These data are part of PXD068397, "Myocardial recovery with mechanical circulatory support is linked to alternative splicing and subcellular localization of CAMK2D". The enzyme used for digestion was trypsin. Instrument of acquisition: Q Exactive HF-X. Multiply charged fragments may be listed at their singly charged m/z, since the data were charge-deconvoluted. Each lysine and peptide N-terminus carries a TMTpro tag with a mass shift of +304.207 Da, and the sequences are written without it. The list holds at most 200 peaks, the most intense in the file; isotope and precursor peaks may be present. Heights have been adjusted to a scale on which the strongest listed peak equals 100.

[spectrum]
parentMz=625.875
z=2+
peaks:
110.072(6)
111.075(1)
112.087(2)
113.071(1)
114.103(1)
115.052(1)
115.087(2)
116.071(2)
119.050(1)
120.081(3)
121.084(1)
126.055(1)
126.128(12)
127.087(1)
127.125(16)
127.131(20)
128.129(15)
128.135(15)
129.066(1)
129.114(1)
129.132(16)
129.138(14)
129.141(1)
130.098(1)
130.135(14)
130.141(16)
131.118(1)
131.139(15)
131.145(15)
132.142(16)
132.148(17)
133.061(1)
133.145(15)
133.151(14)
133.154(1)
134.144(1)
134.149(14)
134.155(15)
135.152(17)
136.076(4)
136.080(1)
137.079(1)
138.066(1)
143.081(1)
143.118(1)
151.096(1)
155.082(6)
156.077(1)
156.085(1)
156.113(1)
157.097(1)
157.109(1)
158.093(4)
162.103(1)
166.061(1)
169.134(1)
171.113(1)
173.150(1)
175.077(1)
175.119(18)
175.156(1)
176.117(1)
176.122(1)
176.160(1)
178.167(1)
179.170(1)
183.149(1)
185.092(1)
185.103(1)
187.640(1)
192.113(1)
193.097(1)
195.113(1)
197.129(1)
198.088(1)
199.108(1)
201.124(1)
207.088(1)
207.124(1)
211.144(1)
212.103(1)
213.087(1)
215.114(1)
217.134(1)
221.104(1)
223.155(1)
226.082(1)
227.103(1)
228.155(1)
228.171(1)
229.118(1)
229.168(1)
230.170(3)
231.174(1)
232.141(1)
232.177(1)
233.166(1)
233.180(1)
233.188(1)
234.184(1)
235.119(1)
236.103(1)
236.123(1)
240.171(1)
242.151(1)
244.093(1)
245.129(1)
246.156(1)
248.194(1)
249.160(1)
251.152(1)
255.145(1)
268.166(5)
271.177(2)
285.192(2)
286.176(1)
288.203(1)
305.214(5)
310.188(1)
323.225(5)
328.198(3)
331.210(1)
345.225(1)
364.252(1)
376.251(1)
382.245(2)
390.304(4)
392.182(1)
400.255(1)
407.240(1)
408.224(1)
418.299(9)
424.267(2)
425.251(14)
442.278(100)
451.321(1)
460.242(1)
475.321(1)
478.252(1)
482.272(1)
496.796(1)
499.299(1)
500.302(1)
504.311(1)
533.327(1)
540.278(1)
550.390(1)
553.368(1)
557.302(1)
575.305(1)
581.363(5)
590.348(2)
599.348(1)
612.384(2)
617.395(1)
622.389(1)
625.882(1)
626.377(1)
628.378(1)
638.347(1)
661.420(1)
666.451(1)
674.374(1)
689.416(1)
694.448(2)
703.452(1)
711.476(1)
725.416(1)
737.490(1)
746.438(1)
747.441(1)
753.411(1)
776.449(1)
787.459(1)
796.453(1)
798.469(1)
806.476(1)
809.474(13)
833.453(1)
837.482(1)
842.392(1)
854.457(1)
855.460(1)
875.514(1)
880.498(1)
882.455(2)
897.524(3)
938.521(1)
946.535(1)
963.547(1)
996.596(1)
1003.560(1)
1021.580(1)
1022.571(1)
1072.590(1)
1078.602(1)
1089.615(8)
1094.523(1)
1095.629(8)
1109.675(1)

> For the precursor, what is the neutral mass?
It comes to 1249.735 Da, via (m/z − 1.00728) × 2.

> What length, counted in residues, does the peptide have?
Length: 8 residues.

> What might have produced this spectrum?
LYLDPGLR, 98%

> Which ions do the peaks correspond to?
112.087 -> imm R-NH3, 126.128 -> reporter, 127.087 -> internal PG-CO, 127.125 -> reporter, 127.131 -> reporter, 128.129 -> reporter, 128.135 -> reporter, 129.114 -> imm R, 129.132 -> reporter, 129.138 -> reporter, 129.141 -> reporter, 130.135 -> reporter, 130.141 -> reporter, 131.139 -> reporter, 131.145 -> reporter, 132.142 -> reporter, 132.148 -> reporter, 133.145 -> reporter, 133.151 -> reporter, 133.154 -> reporter, 134.144 -> reporter, 134.149 -> reporter, 134.155 -> reporter, 135.152 -> reporter, 136.076 -> imm Y, 137.079 -> imm Y isotope, 143.118 -> internal GL-CO, 155.082 -> internal PG, 156.085 -> internal PG isotope, 157.109 -> y1-H2O, 158.093 -> y1-NH3, 171.113 -> internal GL, 175.119 -> y1, 176.122 -> y1 isotope, 185.092 -> internal DP-CO, 201.124 -> internal LD-CO, 213.087 -> internal DP, 229.118 -> internal LD, 268.166 -> internal PGL, 271.177 -> y2-NH3, 288.203 -> y2, 305.214 -> whole tag, 328.198 -> y3-NH3, 345.225 -> y3, 390.304 -> a1, 392.182 -> internal YLD, 408.224 -> y7-H2O++, 418.299 -> b1, 424.267 -> y4-H2O, 425.251 -> y4-NH3, 442.278 -> y4, 540.278 -> y5-NH3, 553.368 -> a2, 557.302 -> y5, 581.363 -> b2, 666.451 -> a3, 694.448 -> b3, 809.474 -> b4, 833.453 -> y7, 963.547 -> b6

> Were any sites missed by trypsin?
Count: 0.

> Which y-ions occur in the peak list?
y1, y2, y3, y4, y5 and y7.

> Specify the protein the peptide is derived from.
Multifunctional procollagen lysine hydroxylase and glycosyltransferase LH3 (PLOD3, O60568), residues 198 to 205.